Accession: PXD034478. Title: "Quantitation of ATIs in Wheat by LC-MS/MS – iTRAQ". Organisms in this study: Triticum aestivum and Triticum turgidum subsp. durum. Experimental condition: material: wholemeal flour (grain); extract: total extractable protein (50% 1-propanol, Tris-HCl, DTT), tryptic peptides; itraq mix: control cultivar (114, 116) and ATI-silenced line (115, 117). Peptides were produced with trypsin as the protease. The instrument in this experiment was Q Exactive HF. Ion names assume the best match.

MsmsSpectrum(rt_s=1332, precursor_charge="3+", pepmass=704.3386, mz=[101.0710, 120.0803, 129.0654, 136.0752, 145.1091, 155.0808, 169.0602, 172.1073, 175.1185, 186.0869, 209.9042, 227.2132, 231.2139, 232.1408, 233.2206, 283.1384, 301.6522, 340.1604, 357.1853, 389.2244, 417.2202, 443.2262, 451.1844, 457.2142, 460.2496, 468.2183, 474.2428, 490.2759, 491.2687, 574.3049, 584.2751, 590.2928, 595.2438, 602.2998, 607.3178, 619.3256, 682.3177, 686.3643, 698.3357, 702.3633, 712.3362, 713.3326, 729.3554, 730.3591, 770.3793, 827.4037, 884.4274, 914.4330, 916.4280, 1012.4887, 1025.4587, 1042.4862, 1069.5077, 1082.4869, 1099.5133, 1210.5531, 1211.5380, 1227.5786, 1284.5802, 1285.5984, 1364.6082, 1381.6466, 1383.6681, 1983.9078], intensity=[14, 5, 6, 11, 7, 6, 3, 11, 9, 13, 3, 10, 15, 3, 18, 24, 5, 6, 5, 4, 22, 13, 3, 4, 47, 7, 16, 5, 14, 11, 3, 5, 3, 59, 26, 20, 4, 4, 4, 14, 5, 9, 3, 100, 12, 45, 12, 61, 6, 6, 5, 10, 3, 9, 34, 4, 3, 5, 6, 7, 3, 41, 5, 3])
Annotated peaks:
m/z 101.0710: imm(Q)
m/z 120.0803: imm(F)
m/z 136.0752: imm(Y)
m/z 145.1091: tag ion
m/z 155.0808: PG internal
m/z 175.1185: y1
m/z 186.0869: GQ internal
m/z 232.1408: b1
m/z 283.1384: QPG internal
m/z 340.1604: PGQG internal
m/z 389.2244: a3
m/z 417.2202: b3
m/z 443.2262: y4-NH3
m/z 457.2142: b4-NH3
m/z 460.2496: y4
m/z 468.2183: PGQGQ internal
m/z 474.2428: b4
m/z 574.3049: a5
m/z 590.2928: y5-NH3
m/z 602.2998: b5
m/z 607.3178: y5
m/z 682.3177: y13-H2O 2+
m/z 698.3357: precursor-H2O 3+
m/z 702.3633: a6
m/z 713.3326: b6-NH3
m/z 730.3591: b6
m/z 770.3793: y6
m/z 827.4037: b7
m/z 884.4274: b8
m/z 914.4330: y8
m/z 1012.4887: b9
m/z 1025.4587: y9-NH3
m/z 1042.4862: y9
m/z 1069.5077: b10
m/z 1082.4869: y10-NH3
m/z 1099.5133: y10
m/z 1210.5531: y11-NH3
m/z 1227.5786: y11
m/z 1364.6082: y13-NH3
m/z 1381.6466: y13
Best candidate: (itraq4)-SGQGQQPGQGQSGYFPTSR
Confidence in the match: 99%
Competing matches: nothing close
Calculated mass: 2109.9950 Da
Neutral mass: 2109.994 Da
Termini: one end was not made by the enzyme
Residues the ladder does not order: G2-Q3, S12-G13, P16-S18